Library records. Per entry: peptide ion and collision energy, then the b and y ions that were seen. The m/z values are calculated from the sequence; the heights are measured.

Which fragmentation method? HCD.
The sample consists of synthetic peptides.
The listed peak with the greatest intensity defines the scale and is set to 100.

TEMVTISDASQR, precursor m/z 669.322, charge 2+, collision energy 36
175.12:12% = y1
231.10:100% = b2
303.18:2% = y2
332.16:4% = y6(2+)
362.14:26% = b3
390.21:4% = y3
461.25:38% = y4
576.27:13% = y5
663.31:47% = y6
776.39:26% = y7
877.44:82% = y8
976.51:31% = y9
1107.55:23% = y10

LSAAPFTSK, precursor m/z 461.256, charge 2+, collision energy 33
147.11:8% = y1
201.12:21% = b2
234.14:9% = y2
272.16:6% = b3
290.16:11% = y5(2+)
325.68:2% = y6(2+)
335.19:32% = y3
343.20:1% = b4
482.26:9% = y4
579.31:100% = y5
650.35:25% = y6
721.39:34% = y7
808.42:45% = y8

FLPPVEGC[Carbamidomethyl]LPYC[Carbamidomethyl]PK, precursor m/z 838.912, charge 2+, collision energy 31
147.11:2% = y1
244.17:22% = y2
261.16:5% = b2
404.20:7% = y3
660.31:11% = y11(2+)
664.31:14% = y5
708.84:100% = y12(2+)
777.40:3% = y6
937.43:1% = y7
994.45:6% = y8
1123.49:6% = y9
1222.56:3% = y10
1319.61:6% = y11
1416.67:3% = y12

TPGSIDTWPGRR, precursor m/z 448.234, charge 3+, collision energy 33
175.12:9% = y1
199.11:4% = b2
243.15:8% = y4(2+)
336.19:3% = y5(2+)
386.71:36% = y6(2+)
444.23:7% = y7(2+)
485.29:14% = y4
500.77:7% = y8(2+)
544.29:21% = y9(2+)
571.27:2% = b6
572.80:100% = y10(2+)
621.32:23% = y11(2+)
671.37:2% = y5
772.42:3% = y6
887.45:1% = y7

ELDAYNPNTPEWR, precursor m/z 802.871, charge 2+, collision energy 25
175.12:5% = y1
243.13:5% = b2
358.16:12% = b3
361.20:9% = y2
429.20:15% = b4
450.22:5% = y7(2+)
507.24:5% = y8(2+)
587.29:41% = y4
588.78:1% = y9(2+)
592.26:12% = b5
688.34:6% = y5
706.30:12% = b6
802.38:5% = y6
899.44:100% = y7
1013.48:43% = y8
1018.45:3% = b9
1176.54:17% = y9
1247.58:5% = y10
1362.61:6% = y11

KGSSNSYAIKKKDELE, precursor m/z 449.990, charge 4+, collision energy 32
137.08:6% = b3(2+)
148.06:51% = y1
186.12:10% = b2
237.62:2% = b5(2+)
261.14:9% = y2
273.16:9% = b3
281.14:2% = b6(2+)
358.54:1% = y9(3+)
360.19:25% = b4
412.90:2% = y10(3+)
431.58:6% = b12(3+)
441.91:2% = y11(3+)
445.25:18% = y7(2+)
474.23:28% = b5
501.80:22% = y8(2+)
537.31:100% = y9(2+)
550.63:4% = b15(3+)
561.26:26% = b6
582.82:2% = b11(2+)
618.85:40% = y10(2+)
633.31:8% = y5
646.87:6% = b12(2+)
662.36:28% = y11(2+)
719.38:3% = y12(2+)
761.40:15% = y6
889.50:11% = y7
1002.58:2% = y8
1073.62:1% = y9